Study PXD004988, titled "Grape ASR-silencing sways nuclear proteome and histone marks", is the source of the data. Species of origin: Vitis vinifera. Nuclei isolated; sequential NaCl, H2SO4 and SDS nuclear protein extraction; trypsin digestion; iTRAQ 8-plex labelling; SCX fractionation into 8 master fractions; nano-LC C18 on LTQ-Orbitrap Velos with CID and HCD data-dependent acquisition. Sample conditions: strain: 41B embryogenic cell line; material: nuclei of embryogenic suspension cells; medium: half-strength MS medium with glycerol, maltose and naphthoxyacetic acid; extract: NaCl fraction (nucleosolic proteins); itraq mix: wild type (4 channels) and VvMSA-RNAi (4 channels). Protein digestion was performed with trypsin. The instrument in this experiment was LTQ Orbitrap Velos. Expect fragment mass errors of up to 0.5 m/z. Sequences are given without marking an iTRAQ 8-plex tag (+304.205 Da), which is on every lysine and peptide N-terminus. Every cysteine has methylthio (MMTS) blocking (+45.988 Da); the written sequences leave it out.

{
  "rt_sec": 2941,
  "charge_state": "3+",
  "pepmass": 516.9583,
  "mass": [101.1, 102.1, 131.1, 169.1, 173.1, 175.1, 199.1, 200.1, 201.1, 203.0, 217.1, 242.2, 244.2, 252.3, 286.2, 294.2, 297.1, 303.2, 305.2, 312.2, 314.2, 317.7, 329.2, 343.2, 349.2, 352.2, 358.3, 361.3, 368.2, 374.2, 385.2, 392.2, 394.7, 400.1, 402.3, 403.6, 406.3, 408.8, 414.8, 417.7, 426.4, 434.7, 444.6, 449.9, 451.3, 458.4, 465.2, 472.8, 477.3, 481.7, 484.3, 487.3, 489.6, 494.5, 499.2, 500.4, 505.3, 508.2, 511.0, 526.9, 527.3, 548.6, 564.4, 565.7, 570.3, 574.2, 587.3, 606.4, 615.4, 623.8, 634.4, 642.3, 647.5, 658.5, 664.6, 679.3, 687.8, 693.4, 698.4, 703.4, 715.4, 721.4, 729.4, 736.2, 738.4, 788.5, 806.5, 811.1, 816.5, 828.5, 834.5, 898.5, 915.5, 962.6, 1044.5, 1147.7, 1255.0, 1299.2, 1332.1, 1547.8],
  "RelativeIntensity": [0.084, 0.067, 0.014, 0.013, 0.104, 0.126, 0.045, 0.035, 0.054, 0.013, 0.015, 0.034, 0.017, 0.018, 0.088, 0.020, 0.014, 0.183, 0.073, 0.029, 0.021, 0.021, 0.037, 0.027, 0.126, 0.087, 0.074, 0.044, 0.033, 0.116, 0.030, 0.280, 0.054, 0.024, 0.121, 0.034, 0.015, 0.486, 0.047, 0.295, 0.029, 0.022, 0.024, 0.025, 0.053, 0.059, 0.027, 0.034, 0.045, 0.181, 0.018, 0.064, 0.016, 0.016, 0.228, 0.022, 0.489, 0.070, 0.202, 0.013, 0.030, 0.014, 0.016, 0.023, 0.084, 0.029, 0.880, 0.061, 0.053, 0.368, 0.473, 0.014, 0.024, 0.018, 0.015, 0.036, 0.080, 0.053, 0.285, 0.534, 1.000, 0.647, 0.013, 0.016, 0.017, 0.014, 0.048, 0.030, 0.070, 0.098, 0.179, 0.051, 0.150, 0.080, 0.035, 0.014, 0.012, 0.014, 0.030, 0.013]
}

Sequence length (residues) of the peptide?
Its length is 11 residues.

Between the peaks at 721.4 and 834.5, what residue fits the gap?
A residue mass of 113.1, that of leucine or isoleucine (L/I), matches the observed gap of 113.1.

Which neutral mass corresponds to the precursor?
1547.853 Da, from (m/z − 1.00728) × 3.

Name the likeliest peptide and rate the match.
1. SLESLQANVQR | 0.99

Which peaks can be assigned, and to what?
y6 = 715.4 | y5 = 587.3 | b4 = 721.4 | b4-H2O = 703.4 | b2 = 505.3 | b5-H2O^2 = 408.8 | b3 = 634.4 | b9^2 = 623.8 | b5^2 = 417.7 | y6-NH3 = 698.4 | b1 = 392.2 | y4-NH3 = 499.2 | prec-H2O^3 = 511.0 | y2 = 303.2 | b6^2 = 481.7 | b5 = 834.5 | y8 = 915.5 | y1 = 175.1 | y3 = 402.3 | y7 = 828.5 | y2-NH3 = 286.2 | y5-NH3 or y10-H2O^2 = 570.3 | b10^2 = 687.8 | b6 = 962.6 | y6^2 = 358.3 | b5-H2O = 816.5 | b2-H2O = 487.3 | a3 = 606.4 | y8^2 = 458.4 | a4 = 693.4 | y8-NH3 = 898.5 | y7^2 = 414.8 | a2 = 477.3 | y9 = 1044.5 | b6-H2O^2 = 472.8 | y3-NH3 = 385.2 | b8^2 = 574.2 | y4-NH3 isotope = 500.4

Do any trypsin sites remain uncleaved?
No missed cleavages.

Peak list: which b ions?
b1, b2, b3, b4, b5, b6, b8, b9 and b10.